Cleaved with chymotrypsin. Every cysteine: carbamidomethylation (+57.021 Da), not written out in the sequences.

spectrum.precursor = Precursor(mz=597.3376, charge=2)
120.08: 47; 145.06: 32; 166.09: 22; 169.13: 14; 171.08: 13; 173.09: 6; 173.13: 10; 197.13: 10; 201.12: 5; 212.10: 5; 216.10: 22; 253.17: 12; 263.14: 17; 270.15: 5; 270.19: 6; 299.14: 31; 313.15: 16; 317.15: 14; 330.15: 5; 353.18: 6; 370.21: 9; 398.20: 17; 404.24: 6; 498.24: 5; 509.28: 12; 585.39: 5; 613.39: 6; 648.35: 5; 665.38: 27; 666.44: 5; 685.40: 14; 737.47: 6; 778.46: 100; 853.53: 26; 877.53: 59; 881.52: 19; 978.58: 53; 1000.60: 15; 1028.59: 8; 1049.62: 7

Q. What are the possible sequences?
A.
1. SGATVIRPVFF 0.99

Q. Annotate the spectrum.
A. y1 +F = 166.09, y2 +F = 313.15, y4 +PV = 509.28, y5 +R = 665.38, y6 +I = 778.46, y7 +V = 877.53, y8 +T = 978.58, y9 +A = 1049.62, b2 +SG = 145.06, b3 +A = 216.10, b4 +T = 317.15, b7 +VIR = 685.40, b9 +PV = 881.52, b10 +F = 1028.59, y5-NH3 = 648.35, b4-H2O = 299.14, b5-H2O = 398.20, a9 = 853.53, a10 = 1000.60, int PV-CO = 169.13, int AT = 173.09, int TV-CO = 173.13, int PV = 197.13, int TV = 201.12, int IR = 270.19, immonium F = 120.08